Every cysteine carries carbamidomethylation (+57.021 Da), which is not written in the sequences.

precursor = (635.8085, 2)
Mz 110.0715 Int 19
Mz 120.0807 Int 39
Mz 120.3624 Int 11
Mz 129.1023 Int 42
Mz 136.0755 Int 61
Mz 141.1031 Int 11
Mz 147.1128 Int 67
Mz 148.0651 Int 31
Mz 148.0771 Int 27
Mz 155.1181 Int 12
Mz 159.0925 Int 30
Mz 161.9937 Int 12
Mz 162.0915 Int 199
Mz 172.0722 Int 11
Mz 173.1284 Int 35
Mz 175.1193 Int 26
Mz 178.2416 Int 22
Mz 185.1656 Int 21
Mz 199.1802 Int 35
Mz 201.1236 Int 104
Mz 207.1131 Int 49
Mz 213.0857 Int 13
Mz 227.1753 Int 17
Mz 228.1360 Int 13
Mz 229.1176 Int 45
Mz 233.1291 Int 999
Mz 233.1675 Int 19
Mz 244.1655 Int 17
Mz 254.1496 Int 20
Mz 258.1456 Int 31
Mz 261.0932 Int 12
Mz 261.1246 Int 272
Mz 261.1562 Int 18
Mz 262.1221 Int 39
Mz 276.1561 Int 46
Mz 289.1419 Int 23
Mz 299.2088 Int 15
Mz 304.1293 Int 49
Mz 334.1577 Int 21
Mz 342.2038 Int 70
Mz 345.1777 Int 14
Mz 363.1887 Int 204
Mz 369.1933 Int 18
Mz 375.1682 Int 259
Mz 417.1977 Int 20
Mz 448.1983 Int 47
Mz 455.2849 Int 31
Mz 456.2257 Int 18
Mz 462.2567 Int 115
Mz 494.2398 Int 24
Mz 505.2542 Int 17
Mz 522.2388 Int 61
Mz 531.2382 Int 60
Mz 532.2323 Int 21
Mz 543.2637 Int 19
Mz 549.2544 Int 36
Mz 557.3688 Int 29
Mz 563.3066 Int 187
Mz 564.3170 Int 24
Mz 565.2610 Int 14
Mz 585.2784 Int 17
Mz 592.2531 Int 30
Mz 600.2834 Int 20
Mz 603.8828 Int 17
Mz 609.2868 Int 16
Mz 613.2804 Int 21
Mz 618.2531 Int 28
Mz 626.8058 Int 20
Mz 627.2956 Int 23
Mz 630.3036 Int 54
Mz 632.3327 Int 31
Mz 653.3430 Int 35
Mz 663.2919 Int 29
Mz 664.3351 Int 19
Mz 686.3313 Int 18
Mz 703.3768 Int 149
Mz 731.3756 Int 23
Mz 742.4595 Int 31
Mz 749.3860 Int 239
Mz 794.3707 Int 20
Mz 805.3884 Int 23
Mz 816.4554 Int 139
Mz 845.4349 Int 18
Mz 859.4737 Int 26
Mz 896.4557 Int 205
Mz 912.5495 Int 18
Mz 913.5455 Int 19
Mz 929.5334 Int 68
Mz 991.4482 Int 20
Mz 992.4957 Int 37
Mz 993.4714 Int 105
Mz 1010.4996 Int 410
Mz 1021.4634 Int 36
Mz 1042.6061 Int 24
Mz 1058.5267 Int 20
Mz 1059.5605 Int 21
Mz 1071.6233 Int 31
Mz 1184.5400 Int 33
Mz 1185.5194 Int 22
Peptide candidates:
1. [Delta:H(2)C(2)]-AYNFWTVSEK (confidence 0.75)
Peak labels: imm. F at 120.0807 | y1-H2O at 129.1023 | imm. Y at 136.0755 | y1 at 147.1128 | imm. W at 159.0925 | int TV-CO at 173.1284 | int TV at 201.1236 | a2 at 233.1291 | y2-H2O at 258.1456 | b2 at 261.1246 | int NF at 262.1221 | y2 at 276.1561 | int FW at 334.1577 | y3-H2O at 345.1777 | y3 at 363.1887 | b3 at 375.1682 | int TVSE at 417.1977 | int NFW at 448.1983 | y4 at 462.2567 | a4 at 494.2398 | b4 at 522.2388 | y5 at 563.3066 | precursor-H2O^2 at 626.8058 | precursor-NH3^2 at 627.2956 | y6-H2O at 731.3756 | y6 at 749.3860 | y7 at 896.4557 | y8-H2O at 992.4957 | y8-NH3 at 993.4714 | y8 at 1010.4996

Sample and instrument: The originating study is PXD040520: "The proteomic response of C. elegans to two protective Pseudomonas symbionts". The sample under study is from Caenorhabditis elegans. Sample details: material: whole body; genotype: wild type; treatment: Escherichia coli OP50 (control); time: 12 h post L4 (young adult); medium: peptone-free medium plates. Digestion was done with trypsin. Run on Orbitrap Fusion Lumos, fragmented with HCD.